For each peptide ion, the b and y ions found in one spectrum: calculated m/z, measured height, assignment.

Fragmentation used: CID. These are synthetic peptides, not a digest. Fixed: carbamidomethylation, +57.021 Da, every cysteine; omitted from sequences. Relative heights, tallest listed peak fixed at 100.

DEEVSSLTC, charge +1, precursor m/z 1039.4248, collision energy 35
#1 '861.384': 100 <b8>
#2 '760.336': 88 <b7>
#3 '567.244': 24 <y5>
#4 '666.313': 13 <y6>
#5 '480.212': 11 <y4>
#6 '473.188': 10 <b4>
#7 '647.252': 8 <b6>
#8 '795.355': 8 <y7>
#9 '374.119': 7 <b3>
#10 '560.220': 5 <b5>
#11 '393.180': 2 <y3>
#12 '924.398': 1 <y8>

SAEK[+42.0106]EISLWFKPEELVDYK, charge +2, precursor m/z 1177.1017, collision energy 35
#1 '992.494': 100 <y8>
#2 '1453.736': 75 <y11>
#3 '1267.657': 63 <y10>
#4 '1120.589': 57 <y9>
#5 '1653.852': 38 <y13>
#6 '1233.615': 25 <b10>
#7 '1033.546': 24 <y16++>
#8 '1086.547': 22 <b9>
#9 '1566.820': 19 <y12>
#10 '587.267': 15 <b5>
#11 '700.351': 13 <b6>
#12 '1104.049': 13 <b18++>
#13 '1766.936': 13 <y14>
#14 '425.203': 12 <y3>
#15 '637.356': 12 <y5>
#16 '1098.067': 12 <y17++>
#17 '766.398': 11 <y6>
#18 '787.383': 10 <b7>
#19 '900.467': 10 <b8>
#20 '524.271': 9 <y4>
#21 '883.972': 9 <y14++>
#22 '1929.000': 9 <b16>
#23 '948.493': 7 <y15++>
#24 '1133.586': 7 <y18++>
#25 '1587.805': 7 <b13>
#26 '1716.848': 7 <b14>
#27 '1458.763': 6 <b12>
#28 '1829.932': 6 <b15>
#29 '458.225': 5 <b4>
#30 '1361.710': 5 <b11>
#31 '895.441': 4 <y7>
#32 '1022.517': 4 <b17++>
#33 '1895.979': 4 <y15>
#34 '858.928': 3 <b14++>
#35 '827.430': 2 <y13++>
#36 '915.470': 2 <b15++>
#37 '965.004': 2 <b16++>
#38 '681.359': 1 <b11++>
#39 '729.885': 1 <b12++>

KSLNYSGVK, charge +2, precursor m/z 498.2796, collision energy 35
#1 '867.457': 100 <y8>
#2 '849.446': 26 <b8>
#3 '780.425': 23 <y7>
#4 '667.341': 12 <y6>
#5 '553.298': 6 <y5>
#6 '390.235': 5 <y4>
#7 '147.113': 4 <y1>
#8 '303.203': 3 <y3>
#9 '750.378': 3 <b7>
#10 '216.134': 2 <b2>
#11 '390.716': 2 <y7++>
#12 '329.218': 1 <b3>
#13 '606.325': 1 <b5>
#14 '693.357': 1 <b6>

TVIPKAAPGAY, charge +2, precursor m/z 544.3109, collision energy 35
#1 '774.414': 100 <y8>
#2 '444.253': 57 <y9++>
#3 '887.499': 32 <y9>
#4 '201.123': 28 <b2>
#5 '314.207': 28 <b3>
#6 '407.193': 23 <y4>
#7 '681.429': 22 <b7>
#8 '906.541': 14 <b10>
#9 '453.774': 12 <b10++>
#10 '182.081': 4 <y1>
#11 '478.230': 4 <y5>
#12 '387.711': 3 <y8++>
#13 '610.392': 2 <b6>
#14 '677.362': 1 <y7>
#15 '835.504': 1 <b9>

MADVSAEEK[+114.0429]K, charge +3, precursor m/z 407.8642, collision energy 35
#1 '545.772': 100 <y9++>
#2 '389.251': 64 <y2>
#3 '510.254': 55 <y8++>
#4 '518.293': 48 <y3>
#5 '359.690': 21 <y5++>
#6 '647.336': 18 <y4>
#7 '575.249': 16 <b6>
#8 '452.740': 13 <y7++>
#9 '504.212': 12 <b5>
#10 '203.085': 10 <b2>
#11 '805.405': 8 <y6>
#12 '259.650': 7 <y3++>
#13 '324.172': 7 <y4++>
#14 '417.180': 7 <b4>
#15 '538.240': 7 <b9++>
#16 '318.112': 6 <b3>
#17 '704.292': 5 <b7>
#18 '718.373': 4 <y5>
#19 '147.113': 3 <y1>
#20 '195.129': 2 <y2++>
#21 '833.335': 1 <b8>

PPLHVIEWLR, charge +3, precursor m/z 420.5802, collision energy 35
#1 '603.325': 100 <y4>
#2 '581.840': 77 <y9++>
#3 '445.256': 61 <b4>
#4 '544.324': 56 <b5>
#5 '474.282': 40 <y3>
#6 '272.666': 36 <b5++>
#7 '716.409': 35 <y5>
#8 '393.729': 34 <b7++>
#9 '329.208': 31 <b6++>
#10 '358.708': 13 <y5++>
#11 '408.242': 9 <y6++>
#12 '476.772': 9 <y7++>
#13 '223.132': 7 <b4++>
#14 '288.203': 7 <y2>
#15 '175.119': 5 <y1>
#16 '486.769': 4 <b8++>
#17 '533.314': 4 <y8++>
#18 '657.408': 4 <b6>
#19 '815.477': 4 <y6>
#20 '308.197': 3 <b3>
#21 '786.451': 3 <b7>
#22 '237.645': 2 <y3++>
#23 '952.536': 1 <y7>